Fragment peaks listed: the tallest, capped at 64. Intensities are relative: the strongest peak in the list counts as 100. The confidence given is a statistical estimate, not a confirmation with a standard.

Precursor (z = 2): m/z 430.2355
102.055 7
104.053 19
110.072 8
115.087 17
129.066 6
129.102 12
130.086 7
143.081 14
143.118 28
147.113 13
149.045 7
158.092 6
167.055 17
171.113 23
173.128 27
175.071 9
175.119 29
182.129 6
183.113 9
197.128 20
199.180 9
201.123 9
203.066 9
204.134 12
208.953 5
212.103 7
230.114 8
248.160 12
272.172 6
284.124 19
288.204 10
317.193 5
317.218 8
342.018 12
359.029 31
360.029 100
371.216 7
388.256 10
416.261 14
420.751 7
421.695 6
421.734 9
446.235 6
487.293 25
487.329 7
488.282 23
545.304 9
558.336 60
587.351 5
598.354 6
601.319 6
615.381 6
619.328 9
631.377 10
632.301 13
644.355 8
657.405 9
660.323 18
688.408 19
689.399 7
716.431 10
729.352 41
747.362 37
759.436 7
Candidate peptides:
1) DSVAAVAAR | 99%
Mods: none
Molecular formula: C35H62N12O13
Error: +0.6 ppm
Intensity explained: 17%
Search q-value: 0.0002
From protein: Probable arabinosyltransferase A (embA, P9WNL9)
Species: Mycobacterium tuberculosis
Annotation:
mz,ion
175.119,y1 +R
317.193,y3 +AA
416.261,y4 +V
558.336,y6 +AA
657.405,y7 +V
203.066,b2 +DS
158.092,y1-NH3
284.124,b3-H2O
175.071,a2

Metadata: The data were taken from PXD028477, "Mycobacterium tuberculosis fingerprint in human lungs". Species listed for the study: Homo sapiens and Mycobacterium tuberculosis H37Rv. Experimental condition: material: exhaled breath condensate; extract: total protein, trypsin digest. The proteins had been digested by trypsin. The instrument was Q Exactive HF-X.